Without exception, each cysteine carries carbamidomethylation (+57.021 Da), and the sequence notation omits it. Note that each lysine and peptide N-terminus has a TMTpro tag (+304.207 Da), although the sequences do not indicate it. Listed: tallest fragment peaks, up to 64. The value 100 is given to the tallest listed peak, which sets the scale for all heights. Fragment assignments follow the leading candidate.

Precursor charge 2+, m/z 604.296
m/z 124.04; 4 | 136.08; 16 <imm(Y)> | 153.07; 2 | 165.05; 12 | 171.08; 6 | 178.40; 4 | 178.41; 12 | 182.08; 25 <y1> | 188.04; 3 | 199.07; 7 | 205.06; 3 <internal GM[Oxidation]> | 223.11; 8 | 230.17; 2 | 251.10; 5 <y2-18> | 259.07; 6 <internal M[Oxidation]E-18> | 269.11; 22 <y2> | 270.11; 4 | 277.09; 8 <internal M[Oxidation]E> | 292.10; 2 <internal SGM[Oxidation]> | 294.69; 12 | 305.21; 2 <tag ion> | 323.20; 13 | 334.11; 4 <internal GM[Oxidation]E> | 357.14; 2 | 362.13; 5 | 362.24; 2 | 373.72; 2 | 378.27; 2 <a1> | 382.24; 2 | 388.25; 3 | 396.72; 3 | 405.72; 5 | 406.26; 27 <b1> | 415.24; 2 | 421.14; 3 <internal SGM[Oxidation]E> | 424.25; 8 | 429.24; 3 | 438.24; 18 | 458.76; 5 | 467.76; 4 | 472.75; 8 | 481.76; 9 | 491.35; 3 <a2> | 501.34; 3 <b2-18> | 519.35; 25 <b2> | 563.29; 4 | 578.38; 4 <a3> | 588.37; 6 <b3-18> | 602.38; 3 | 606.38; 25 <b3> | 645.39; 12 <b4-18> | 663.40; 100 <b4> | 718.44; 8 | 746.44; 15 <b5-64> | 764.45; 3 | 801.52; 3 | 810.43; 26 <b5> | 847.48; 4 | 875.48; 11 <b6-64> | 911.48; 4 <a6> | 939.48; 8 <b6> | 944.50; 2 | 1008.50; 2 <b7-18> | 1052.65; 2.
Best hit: TLSGM[Oxidation]ESY (secure)
Molecular formula: C45[13C]7H83N9[15N]2O19S
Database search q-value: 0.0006
Taxon: Homo sapiens
Termini: one end was not made by the enzyme

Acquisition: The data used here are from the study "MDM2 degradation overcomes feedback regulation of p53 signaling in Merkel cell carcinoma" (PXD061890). Sample source (organism): Homo sapiens. The proteins were cleaved with trypsin. Data were collected with HCD fragmentation on Orbitrap Fusion Lumos.